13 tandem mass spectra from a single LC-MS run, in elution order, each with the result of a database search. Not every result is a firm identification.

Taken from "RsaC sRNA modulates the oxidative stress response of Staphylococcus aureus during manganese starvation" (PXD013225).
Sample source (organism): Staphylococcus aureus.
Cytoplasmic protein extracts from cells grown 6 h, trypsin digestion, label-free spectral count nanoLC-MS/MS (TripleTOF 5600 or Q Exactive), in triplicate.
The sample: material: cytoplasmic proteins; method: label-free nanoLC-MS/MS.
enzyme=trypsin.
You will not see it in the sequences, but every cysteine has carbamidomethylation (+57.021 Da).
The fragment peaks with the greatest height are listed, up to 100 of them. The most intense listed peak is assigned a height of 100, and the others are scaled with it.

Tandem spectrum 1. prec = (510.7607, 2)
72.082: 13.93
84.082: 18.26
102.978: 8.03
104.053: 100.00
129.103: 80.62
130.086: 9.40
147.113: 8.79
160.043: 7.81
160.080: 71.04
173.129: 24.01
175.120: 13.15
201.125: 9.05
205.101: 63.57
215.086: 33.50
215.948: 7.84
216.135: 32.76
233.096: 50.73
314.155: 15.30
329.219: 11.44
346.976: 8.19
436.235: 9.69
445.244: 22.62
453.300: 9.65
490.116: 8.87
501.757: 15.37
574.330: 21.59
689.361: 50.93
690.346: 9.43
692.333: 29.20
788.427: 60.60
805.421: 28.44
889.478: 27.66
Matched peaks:
* 72.082 = Imm-V
* 84.082 = Imm-K-NH3
* 104.053 = Imm-M
* 129.103 = y1-H2O
* 130.086 = y1-NH3
* 147.113 = y1
* 201.125 = y2-NH3
* 205.101 = a2
* 215.086 = b2-H2O
* 233.096 = b2
* 314.155 = b3-H2O
* 329.219 = y3-NH3
* 436.235 = y8-H2O^2
* 445.244 = y8^2
* 501.757 = precursor-H2O^2
* 574.330 = y5
* 689.361 = y6
* 788.427 = y7
* 889.478 = y8
Interpretation: MTVDNNKAK
Estimated confidence: very high
Modifications: none
Backbone bonds with an ion: 5 of 8
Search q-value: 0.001

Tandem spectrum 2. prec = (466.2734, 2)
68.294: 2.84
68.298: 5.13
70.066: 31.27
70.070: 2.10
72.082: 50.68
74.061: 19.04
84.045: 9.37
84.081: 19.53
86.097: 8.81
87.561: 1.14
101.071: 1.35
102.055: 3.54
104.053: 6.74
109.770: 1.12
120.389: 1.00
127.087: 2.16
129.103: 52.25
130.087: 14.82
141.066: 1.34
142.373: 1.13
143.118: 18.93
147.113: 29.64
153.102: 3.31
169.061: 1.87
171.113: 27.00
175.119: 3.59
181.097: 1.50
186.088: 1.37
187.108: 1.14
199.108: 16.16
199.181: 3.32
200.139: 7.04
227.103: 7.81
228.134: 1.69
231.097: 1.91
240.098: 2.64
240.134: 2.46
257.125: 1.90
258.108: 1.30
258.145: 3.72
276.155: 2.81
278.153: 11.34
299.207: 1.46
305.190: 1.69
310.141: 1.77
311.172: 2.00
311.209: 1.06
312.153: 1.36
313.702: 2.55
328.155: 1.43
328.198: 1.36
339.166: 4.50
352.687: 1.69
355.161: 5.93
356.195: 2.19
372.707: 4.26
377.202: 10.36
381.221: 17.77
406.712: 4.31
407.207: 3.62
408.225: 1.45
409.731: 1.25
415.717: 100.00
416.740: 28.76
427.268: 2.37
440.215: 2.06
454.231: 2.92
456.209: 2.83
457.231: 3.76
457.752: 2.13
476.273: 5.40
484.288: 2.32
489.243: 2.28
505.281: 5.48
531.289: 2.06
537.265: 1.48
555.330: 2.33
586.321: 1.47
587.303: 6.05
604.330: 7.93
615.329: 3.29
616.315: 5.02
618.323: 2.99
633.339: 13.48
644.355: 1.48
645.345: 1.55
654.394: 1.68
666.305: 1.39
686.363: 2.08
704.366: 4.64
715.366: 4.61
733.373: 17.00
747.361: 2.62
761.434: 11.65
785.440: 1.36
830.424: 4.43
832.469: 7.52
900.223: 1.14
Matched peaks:
* 72.082 = Imm-V
* 84.045 = Imm-Q-NH3
* 84.081 = Imm-K-NH3
* 101.071 = Imm-Q
* 104.053 = Imm-M
* 129.103 = y1-H2O
* 130.087 = y1-NH3
* 143.118 = a2
* 147.113 = y1
* 153.102 = b2-H2O
* 171.113 = b2
* 278.153 = y2
* 299.207 = b3
* 328.198 = int AKQ
* 356.195 = int QQV
* 372.707 = y6-NH3^2
* 381.221 = y6^2
* 408.225 = y7-NH3^2
* 416.740 = y7^2
* 427.268 = b4
* 484.288 = int KQQV
* 505.281 = y4
* 555.330 = b5
* 616.315 = y5-NH3
* 633.339 = y5
* 654.394 = b6
* 761.434 = y6
* 785.440 = b7
* 832.469 = y7
Interpretation: VAKQQVMK
Estimated confidence: very high
Modifications: none
Backbone bonds with an ion: 7 of 7
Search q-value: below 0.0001
Protein: Large ribosomal subunit protein bL20 (rplT, P66107)
Position in protein: 34-41
Probably co-isolated: TPEQVTEK, charge 2, m/z 466.24; its peaks: b2 199.108, y2 276.155, y3 377.202, b4 456.209, y4 476.273, y5 604.330, y6 733.373, y7 830.424

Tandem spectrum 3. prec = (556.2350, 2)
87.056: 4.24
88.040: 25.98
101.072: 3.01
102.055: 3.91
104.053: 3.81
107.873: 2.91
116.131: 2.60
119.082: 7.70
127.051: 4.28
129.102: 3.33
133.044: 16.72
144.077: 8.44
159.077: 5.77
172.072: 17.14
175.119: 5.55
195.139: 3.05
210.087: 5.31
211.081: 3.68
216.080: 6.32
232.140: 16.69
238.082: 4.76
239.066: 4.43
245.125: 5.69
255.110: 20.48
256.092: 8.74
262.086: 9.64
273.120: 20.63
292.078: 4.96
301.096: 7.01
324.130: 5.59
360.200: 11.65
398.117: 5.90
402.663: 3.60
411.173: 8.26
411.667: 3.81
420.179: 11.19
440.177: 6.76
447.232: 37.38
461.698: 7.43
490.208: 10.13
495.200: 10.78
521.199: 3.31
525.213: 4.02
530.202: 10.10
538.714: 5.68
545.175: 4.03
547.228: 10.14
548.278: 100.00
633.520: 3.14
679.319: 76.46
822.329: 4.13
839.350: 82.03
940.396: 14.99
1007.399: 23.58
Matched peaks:
* 87.056 = a1
* 101.072 = Imm-Q
* 104.053 = Imm-M
* 133.044 = Imm-C(cam)
* 144.077 = a2
* 159.077 = int GT
* 172.072 = b2
* 175.119 = y1
* 232.140 = y2
* 245.125 = a3
* 255.110 = b3-H2O
* 256.092 = b3-NH3
* 262.086 = int TC
* 273.120 = b3
* 292.078 = int CM
* 360.200 = y3
* 411.173 = y7-H2O^2
* 411.667 = y7-NH3^2
* 420.179 = y7^2
* 447.232 = y4
* 461.698 = y8-H2O^2
* 490.208 = y9-H2O^2
* 547.228 = precursor-H2O^2
* 548.278 = y5
* 679.319 = y6
* 822.329 = y7-NH3
* 839.350 = y7
* 940.396 = y8
Interpretation: NGTCMTSQGR
Estimated confidence: very high
Modifications: only the fixed ones
Backbone bonds with an ion: 8 of 9
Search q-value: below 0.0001
Protein: Queuine tRNA-ribosyltransferase (tgt, P66904)
Position in protein: 278-287

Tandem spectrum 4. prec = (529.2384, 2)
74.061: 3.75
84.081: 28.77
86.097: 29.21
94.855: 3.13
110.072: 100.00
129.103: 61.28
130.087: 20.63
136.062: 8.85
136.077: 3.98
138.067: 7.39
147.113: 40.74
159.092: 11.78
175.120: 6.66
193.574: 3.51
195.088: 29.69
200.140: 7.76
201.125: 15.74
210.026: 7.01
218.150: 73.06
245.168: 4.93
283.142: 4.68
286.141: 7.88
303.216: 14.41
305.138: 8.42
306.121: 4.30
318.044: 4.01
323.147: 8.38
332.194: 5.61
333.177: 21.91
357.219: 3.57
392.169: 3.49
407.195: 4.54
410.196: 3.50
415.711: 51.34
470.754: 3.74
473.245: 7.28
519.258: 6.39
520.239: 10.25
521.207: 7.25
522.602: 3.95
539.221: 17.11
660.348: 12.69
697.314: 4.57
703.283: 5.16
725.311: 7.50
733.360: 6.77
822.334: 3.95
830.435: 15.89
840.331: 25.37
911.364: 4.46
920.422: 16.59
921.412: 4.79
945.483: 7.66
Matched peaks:
* 84.081 = Imm-K-NH3
* 110.072 = Imm-H
* 129.103 = y1-H2O
* 130.087 = y1-NH3
* 147.113 = y1
* 159.092 = Imm-W
* 200.140 = y2-H2O
* 201.125 = y2-NH3
* 218.150 = y2
* 333.177 = y3
* 392.169 = y7-NH3^2
* 520.239 = precursor-H2O^2
* 840.331 = b7
* 911.364 = b8
Interpretation: WAQDHSDAK
Estimated confidence: high
Modifications: none
Backbone bonds with an ion: 3 of 8
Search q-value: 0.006
Protein: Phosphate-binding protein PstS (pstS, Q7A2S1)
Position in protein: 56-64

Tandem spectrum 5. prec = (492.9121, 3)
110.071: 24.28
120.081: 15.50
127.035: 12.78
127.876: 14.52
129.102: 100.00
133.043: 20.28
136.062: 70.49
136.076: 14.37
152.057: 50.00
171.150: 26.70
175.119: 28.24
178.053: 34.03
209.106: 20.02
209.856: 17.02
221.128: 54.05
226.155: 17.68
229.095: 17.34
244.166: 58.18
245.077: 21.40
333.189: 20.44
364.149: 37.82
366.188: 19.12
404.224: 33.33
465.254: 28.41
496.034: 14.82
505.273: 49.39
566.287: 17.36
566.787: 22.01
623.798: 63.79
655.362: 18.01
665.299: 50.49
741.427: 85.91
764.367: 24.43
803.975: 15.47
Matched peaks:
* 133.043 = Imm-C(cam)
* 171.150 = a2
* 175.119 = y1
* 333.189 = y3
* 404.224 = y4
* 505.273 = y5
* 665.299 = y6
* 764.367 = y7
Interpretation: VVNNTGQVCTAGTR
Estimated confidence: high
Modifications: only the fixed ones
Backbone bonds with an ion: 6 of 13
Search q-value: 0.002
Protein: Putative aldehyde dehydrogenase (SAV2122, Q99SD6)
Position in protein: 271-284

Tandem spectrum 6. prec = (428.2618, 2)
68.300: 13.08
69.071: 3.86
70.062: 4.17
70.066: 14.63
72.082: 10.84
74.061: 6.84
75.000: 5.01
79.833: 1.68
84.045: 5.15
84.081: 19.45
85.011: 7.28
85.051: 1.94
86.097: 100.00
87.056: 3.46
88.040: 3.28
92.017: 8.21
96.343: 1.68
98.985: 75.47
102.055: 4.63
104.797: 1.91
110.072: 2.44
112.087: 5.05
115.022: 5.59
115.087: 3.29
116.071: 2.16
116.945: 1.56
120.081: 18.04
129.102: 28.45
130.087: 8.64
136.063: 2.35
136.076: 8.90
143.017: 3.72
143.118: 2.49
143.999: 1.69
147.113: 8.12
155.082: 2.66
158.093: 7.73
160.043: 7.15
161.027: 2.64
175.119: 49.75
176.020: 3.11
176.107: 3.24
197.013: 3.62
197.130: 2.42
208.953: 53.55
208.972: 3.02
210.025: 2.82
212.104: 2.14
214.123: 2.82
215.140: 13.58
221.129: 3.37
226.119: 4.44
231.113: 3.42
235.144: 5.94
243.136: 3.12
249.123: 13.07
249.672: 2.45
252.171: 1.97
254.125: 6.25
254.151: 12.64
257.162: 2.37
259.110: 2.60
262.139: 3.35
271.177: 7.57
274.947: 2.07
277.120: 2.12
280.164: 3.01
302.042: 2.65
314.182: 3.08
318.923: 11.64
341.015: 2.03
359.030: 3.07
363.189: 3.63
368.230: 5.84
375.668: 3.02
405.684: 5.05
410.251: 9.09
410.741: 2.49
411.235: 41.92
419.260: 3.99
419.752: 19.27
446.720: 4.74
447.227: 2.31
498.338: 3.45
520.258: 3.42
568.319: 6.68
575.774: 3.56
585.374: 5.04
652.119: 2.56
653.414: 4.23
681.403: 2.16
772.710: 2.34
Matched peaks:
* 70.066 = Imm-P
* 86.097 = Imm-L/I
* 87.056 = a1
* 112.087 = Imm-R-NH3
* 158.093 = y1-NH3
* 175.119 = y1
* 249.672 = y4^2
* 254.125 = b2-NH3
* 271.177 = y2-NH3
* 419.260 = precursor-H2O^2
* 419.752 = precursor-NH3^2
* 498.338 = y4
* 568.319 = b5
* 585.374 = y5
* 681.403 = b6
Interpretation: NRSPLIR
Estimated confidence: moderate

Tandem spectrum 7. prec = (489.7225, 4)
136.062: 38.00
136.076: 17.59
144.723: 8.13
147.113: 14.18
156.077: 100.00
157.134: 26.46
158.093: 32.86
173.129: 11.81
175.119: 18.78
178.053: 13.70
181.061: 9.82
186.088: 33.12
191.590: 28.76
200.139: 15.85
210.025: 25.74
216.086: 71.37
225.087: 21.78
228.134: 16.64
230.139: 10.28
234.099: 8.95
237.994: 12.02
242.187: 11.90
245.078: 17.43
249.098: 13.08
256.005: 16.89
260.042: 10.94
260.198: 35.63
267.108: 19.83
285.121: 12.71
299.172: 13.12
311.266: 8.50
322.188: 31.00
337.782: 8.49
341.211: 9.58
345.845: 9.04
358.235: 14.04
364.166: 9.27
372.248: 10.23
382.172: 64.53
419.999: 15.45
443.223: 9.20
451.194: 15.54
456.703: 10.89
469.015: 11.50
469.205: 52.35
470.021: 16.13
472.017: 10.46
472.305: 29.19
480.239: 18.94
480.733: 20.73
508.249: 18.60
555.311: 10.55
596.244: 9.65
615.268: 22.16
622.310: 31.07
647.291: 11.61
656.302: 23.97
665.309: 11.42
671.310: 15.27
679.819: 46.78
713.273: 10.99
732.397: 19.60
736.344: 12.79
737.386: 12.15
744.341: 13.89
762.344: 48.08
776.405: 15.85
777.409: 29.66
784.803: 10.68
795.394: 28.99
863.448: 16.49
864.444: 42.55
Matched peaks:
* 156.077 = y1
* 158.093 = a2
* 186.088 = b2
* 191.590 = y3^2
* 267.108 = y2-H2O
* 285.121 = y2
* 299.172 = b3
* 364.166 = y3-H2O
* 382.172 = y3
* 451.194 = y4-H2O
* 469.205 = y4
* 622.310 = b11^2
* 671.310 = b12-NH3^2
* 679.819 = b12^2
* 713.273 = y6
* 744.341 = b13^2
Interpretation: NAINKRTDQSDDESPEH
Estimated confidence: very high
Modifications: none
Backbone bonds with an ion: 8 of 16
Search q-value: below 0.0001
Protein: Flotillin-like protein FloA (floA, Q99TS3)
Position in protein: 313-329

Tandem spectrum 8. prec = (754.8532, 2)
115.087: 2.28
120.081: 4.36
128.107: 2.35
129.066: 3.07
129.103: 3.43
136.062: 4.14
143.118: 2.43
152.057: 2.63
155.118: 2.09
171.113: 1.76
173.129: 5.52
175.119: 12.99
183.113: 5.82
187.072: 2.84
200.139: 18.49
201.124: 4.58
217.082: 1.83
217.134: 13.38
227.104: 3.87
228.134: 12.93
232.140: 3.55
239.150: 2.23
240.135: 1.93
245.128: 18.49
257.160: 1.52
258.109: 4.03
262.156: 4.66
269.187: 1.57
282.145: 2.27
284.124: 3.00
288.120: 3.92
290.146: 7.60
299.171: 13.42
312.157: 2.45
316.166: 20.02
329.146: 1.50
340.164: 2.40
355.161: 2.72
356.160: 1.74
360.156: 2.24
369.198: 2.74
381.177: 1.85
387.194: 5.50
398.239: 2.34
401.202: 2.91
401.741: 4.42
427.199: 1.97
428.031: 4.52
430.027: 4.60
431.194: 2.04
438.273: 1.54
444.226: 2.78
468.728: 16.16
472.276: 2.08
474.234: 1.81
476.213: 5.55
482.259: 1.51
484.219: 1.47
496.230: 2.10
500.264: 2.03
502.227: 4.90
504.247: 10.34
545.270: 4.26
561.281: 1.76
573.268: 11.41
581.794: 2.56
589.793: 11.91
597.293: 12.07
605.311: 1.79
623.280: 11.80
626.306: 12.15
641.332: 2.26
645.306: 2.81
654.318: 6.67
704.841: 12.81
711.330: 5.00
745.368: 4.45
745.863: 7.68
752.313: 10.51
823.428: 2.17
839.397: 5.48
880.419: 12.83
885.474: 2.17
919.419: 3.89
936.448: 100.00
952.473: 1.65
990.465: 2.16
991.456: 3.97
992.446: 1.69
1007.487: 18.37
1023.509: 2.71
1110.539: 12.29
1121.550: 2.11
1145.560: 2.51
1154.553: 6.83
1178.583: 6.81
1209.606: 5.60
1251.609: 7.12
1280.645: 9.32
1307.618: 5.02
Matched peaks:
* 120.081 = Imm-F
* 129.066 = b2
* 175.119 = y1
* 187.072 = int GE
* 217.134 = int PF-CO
* 227.104 = int EP
* 232.140 = y2
* 245.128 = int PF
* 258.109 = b3
* 284.124 = int GEP
* 316.166 = int PFA
* 340.164 = int PGAN
* 355.161 = b4
* 369.198 = y3
* 431.194 = int GEPF
* 468.728 = y9^2
* 474.234 = a5
* 484.219 = b5-H2O
* 502.227 = b5
* 504.247 = y10^2
* 545.270 = a6
* 573.268 = b6
* 597.293 = y5
* 626.306 = y12^2
* 711.330 = y6
* 839.397 = y8
* 919.419 = y9-NH3
* 936.448 = y9
* 990.465 = y10-NH3
* 991.456 = b11-H2O
* 992.446 = b11-NH3
* 1007.487 = y10
* 1154.553 = y11
* 1251.609 = y12
Interpretation: AGEPFAPGANPMHGR
Estimated confidence: high
Modifications: none
Backbone bonds with an ion: 11 of 14
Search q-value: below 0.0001
Protein: Formate acetyltransferase (pflB, Q99WZ7)
Position in protein: 620-634
Probably co-isolated: VTEGLQKEFGEDR, charge 2, m/z 754.37; its peaks: b2 201.124, y2 290.146, y4 476.213, y5 623.280, y7 880.419, b8 885.474, y10 1178.583, y11 1307.618

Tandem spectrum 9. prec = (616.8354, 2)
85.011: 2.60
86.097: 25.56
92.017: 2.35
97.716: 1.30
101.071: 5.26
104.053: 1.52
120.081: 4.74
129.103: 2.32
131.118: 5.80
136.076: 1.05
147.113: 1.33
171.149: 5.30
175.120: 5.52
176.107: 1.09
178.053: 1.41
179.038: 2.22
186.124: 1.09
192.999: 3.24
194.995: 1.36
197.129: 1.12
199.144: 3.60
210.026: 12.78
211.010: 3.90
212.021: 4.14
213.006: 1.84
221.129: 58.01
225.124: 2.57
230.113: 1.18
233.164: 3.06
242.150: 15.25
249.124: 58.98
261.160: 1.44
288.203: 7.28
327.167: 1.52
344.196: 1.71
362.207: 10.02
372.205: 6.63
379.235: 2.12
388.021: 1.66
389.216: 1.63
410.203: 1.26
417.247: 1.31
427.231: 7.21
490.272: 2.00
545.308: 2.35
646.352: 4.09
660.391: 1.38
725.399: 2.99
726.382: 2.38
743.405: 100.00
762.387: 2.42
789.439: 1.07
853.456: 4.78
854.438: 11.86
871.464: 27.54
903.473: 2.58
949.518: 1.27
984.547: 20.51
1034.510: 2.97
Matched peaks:
* 86.097 = Imm-L/I
* 101.071 = Imm-Q
* 120.081 = Imm-F
* 175.120 = y1
* 221.129 = a2
* 230.113 = int TQ
* 233.164 = int FI-CO
* 242.150 = int IQ
* 249.124 = b2
* 261.160 = int FI
* 288.203 = y2
* 327.167 = int QPT
* 344.196 = b3-H2O
* 362.207 = b3
* 372.205 = y6^2
* 389.216 = int FIQ
* 417.247 = y3
* 427.231 = y7-H2O^2
* 490.272 = b4
* 545.308 = y4
* 646.352 = y5
* 725.399 = y6-H2O
* 726.382 = y6-NH3
* 743.405 = y6
* 853.456 = y7-H2O
* 854.438 = y7-NH3
* 871.464 = y7
* 984.547 = y8
Interpretation: TFIQPTQELR
Estimated confidence: very high
Modifications: none
Backbone bonds with an ion: 8 of 9
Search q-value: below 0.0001
Protein: Amidophosphoribosyltransferase (purF, P65831)
Position in protein: 323-332

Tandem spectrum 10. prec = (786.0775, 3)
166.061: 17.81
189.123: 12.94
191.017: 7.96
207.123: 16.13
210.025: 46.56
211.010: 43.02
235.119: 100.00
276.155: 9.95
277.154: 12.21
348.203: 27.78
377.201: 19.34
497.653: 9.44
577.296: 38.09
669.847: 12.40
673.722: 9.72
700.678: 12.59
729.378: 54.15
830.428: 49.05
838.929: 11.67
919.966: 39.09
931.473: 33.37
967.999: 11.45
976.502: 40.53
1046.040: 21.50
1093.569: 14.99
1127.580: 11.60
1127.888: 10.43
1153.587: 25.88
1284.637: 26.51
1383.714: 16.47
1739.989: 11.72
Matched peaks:
* 276.155 = y2
* 348.203 = int IPH
* 377.201 = y3
* 729.378 = y13-H2O^2
* 830.428 = y7
* 919.966 = y16^2
* 931.473 = y8
* 967.999 = y17-NH3^2
* 976.502 = y17^2
* 1093.569 = y19^2
Interpretation: GIPHLYVTNNSTKTPEQVTEK
Estimated confidence: high
Modifications: none
Backbone bonds with an ion: 7 of 20
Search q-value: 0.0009
Protein: Acid sugar phosphatase (nagD, Q99VE8)
Position in protein: 36-56

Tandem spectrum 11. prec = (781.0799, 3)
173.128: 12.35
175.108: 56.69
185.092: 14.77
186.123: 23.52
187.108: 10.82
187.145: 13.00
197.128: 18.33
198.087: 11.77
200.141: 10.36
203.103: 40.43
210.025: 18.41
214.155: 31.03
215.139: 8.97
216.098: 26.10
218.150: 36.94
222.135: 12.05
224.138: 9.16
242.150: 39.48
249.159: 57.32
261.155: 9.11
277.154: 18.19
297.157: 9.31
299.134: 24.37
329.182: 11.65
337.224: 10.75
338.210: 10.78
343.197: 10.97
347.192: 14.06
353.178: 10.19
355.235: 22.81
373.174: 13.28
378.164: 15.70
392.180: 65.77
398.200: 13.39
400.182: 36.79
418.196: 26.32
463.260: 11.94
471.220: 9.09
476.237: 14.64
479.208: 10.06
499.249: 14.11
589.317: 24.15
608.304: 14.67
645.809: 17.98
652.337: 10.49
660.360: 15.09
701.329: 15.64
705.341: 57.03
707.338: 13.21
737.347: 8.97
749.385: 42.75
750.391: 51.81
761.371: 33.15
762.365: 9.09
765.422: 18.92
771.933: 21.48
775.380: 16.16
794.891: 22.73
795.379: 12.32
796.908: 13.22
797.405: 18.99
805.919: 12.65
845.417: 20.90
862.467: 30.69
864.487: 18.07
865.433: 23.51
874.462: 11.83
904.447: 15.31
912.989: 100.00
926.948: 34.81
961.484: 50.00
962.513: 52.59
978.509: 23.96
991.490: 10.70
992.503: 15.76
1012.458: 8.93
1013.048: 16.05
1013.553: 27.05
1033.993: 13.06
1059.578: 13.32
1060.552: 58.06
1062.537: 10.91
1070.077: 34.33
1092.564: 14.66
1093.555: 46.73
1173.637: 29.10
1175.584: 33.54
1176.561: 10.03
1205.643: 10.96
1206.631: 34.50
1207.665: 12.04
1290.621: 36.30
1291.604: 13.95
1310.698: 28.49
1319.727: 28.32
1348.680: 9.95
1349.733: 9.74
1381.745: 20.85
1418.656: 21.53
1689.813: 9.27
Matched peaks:
* 175.108 = a2
* 185.092 = b2-H2O
* 200.141 = y2-H2O
* 203.103 = b2
* 218.150 = y2
* 299.134 = b3-H2O
* 329.182 = y3-H2O
* 343.197 = int TLQ
* 347.192 = y3
* 373.174 = int SLGD
* 400.182 = b4-H2O
* 418.196 = b4
* 476.237 = y4
* 499.249 = b5-H2O
* 589.317 = y5
* 761.371 = y7
* 796.908 = y15-H2O^2
* 797.405 = y15-NH3^2
* 805.919 = y15^2
* 862.467 = y16^2
* 874.462 = y8
* 912.989 = y17^2
* 961.484 = y9
* 962.513 = y18^2
* 1013.048 = y19^2
* 1013.553 = y19^2 isotope
* 1060.552 = y10
* 1062.537 = b20^2
* 1070.077 = y20^2
* 1173.637 = y11
* 1310.698 = y12
* 1381.745 = y13
Interpretation: TTNTVTLQTAHIVSLGDIEEAK
Estimated confidence: very high
Modifications: none
Backbone bonds with an ion: 17 of 21
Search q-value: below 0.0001
Protein: L-threonine dehydratase catabolic TdcB (tdcB, Q99U50)
Position in protein: 2-23

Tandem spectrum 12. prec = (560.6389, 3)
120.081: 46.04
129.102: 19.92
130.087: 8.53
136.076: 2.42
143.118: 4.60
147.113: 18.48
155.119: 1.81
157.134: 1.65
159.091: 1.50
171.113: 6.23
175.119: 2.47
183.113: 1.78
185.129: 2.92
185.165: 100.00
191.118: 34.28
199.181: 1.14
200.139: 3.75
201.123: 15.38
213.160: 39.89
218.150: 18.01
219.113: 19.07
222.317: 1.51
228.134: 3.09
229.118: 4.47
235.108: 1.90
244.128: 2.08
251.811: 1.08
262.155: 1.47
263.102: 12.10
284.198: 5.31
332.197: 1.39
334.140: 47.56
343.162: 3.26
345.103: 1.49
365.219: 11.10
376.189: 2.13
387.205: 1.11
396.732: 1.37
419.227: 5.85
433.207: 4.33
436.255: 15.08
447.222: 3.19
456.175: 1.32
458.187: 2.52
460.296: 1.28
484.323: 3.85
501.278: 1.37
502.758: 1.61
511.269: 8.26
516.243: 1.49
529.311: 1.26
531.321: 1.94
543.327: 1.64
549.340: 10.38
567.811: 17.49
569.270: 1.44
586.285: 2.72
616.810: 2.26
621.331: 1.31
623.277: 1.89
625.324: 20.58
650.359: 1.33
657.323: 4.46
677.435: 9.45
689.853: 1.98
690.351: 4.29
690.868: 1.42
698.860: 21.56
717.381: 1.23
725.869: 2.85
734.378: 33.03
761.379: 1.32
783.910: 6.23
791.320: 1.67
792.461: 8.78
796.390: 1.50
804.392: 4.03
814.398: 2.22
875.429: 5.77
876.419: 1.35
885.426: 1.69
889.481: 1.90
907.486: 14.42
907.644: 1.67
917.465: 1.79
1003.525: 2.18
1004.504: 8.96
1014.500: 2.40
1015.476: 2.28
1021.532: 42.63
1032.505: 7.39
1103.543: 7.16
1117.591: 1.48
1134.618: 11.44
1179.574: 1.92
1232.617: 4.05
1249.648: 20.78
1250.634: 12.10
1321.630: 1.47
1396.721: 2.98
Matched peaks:
* 120.081 = Imm-F
* 129.102 = y1-H2O
* 130.087 = y1-NH3
* 143.118 = int VA-CO
* 147.113 = y1
* 157.134 = int LA-CO
* 171.113 = int VA
* 183.113 = y3^2
* 185.129 = int LA
* 185.165 = a2
* 191.118 = int AF-CO
* 200.139 = y2-H2O
* 201.123 = y2-NH3
* 213.160 = b2
* 218.150 = y2
* 219.113 = int AF
* 228.134 = int IN
* 229.118 = int DI
* 235.108 = int FD-CO
* 244.128 = int DK
* 263.102 = int FD
* 284.198 = b3
* 332.197 = int LAF
* 334.140 = int AFD
* 343.162 = int DIN
* 345.103 = int NDD
* 365.219 = y3
* 376.189 = int FDI
* 396.732 = y7^2
* 419.227 = y4-NH3
* 433.207 = int VAFD
* 436.255 = y4
* 447.222 = int AFDI
* 458.187 = int DIND
* 502.758 = y9-NH3^2
* 511.269 = y9^2
* 549.340 = y5
* 567.811 = y10^2
* 616.810 = y11-NH3^2
* 625.324 = y11^2
* 677.435 = y6
* 689.853 = y12-H2O^2
* 690.351 = y12-NH3^2
* 698.860 = y12^2
* 725.869 = y13-NH3^2
* 734.378 = y13^2
* 783.910 = y14^2
* 792.461 = y7
* 889.481 = y8-H2O
* 907.486 = y8
* 1003.525 = y9-H2O
* 1004.504 = y9-NH3
* 1021.532 = y9
* 1117.591 = y10-NH3
* 1134.618 = y10
* 1232.617 = y11-NH3
* 1249.648 = y11
* 1396.721 = y12
Interpretation: IVAFDINDDKLAFAK
Estimated confidence: very high
Modifications: none
Backbone bonds with an ion: 14 of 14
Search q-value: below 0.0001
Protein: Alcohol dehydrogenase (adh, Q99W07)
Position in protein: 189-203

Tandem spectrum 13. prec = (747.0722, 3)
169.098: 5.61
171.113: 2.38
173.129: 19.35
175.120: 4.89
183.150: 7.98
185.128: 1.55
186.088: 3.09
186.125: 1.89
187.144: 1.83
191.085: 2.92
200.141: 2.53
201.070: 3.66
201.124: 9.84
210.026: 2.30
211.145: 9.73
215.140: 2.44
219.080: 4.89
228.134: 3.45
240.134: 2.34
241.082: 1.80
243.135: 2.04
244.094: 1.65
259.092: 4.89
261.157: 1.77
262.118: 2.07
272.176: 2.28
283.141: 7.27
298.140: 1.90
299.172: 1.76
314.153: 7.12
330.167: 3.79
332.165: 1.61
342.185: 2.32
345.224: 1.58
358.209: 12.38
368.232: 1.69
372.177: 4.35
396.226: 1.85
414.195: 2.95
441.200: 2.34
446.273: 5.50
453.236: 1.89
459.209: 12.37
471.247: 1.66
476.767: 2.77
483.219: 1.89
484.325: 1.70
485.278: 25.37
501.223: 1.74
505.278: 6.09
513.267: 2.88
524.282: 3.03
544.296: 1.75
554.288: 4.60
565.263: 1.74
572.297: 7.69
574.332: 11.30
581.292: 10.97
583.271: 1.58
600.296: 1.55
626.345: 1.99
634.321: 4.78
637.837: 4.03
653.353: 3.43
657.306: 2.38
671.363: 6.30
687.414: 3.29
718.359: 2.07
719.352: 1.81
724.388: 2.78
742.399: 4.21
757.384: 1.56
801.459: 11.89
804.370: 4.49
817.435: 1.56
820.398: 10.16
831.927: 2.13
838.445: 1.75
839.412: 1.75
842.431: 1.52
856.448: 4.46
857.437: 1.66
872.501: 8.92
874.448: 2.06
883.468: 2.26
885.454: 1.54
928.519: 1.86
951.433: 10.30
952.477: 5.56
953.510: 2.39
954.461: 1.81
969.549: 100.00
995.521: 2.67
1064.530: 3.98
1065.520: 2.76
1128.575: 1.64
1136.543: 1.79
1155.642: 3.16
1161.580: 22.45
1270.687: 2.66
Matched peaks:
* 169.098 = int PA
* 171.113 = int VA
* 173.129 = a2
* 175.120 = y1
* 186.088 = int AN
* 200.141 = int NL-CO
* 201.124 = b2
* 215.140 = int IE-CO
* 228.134 = int NL
* 241.082 = int EE-H2O
* 243.135 = int IE
* 259.092 = int EE
* 283.141 = int PAN
* 299.172 = int ANL
* 330.167 = b3
* 345.224 = y3
* 372.177 = int IEE
* 396.226 = int PANI
* 441.200 = b4-H2O
* 446.273 = y4
* 459.209 = b4
* 471.247 = int EEIV
* 476.767 = y9-NH3^2
* 485.278 = y9^2
* 524.282 = int PANIQ
* 544.296 = a5
* 554.288 = b5-H2O
* 572.297 = b5
* 574.332 = y5
* 653.353 = b6-H2O
* 671.363 = b6
* 687.414 = y6
* 724.388 = b7-H2O
* 742.399 = b7
* 801.459 = y7
* 839.412 = b8-NH3
* 856.448 = b8
* 872.501 = y8
* 969.549 = y9
* 1155.642 = y11
* 1270.687 = y12
Interpretation: SIEEIVANLDSVPANIQTAVR
Estimated confidence: very high
Modifications: none
Backbone bonds with an ion: 17 of 20
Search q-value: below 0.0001
Protein: Superoxide dismutase [Mn/Fe] 1 (sodA, P0A0J1)
Position in protein: 52-72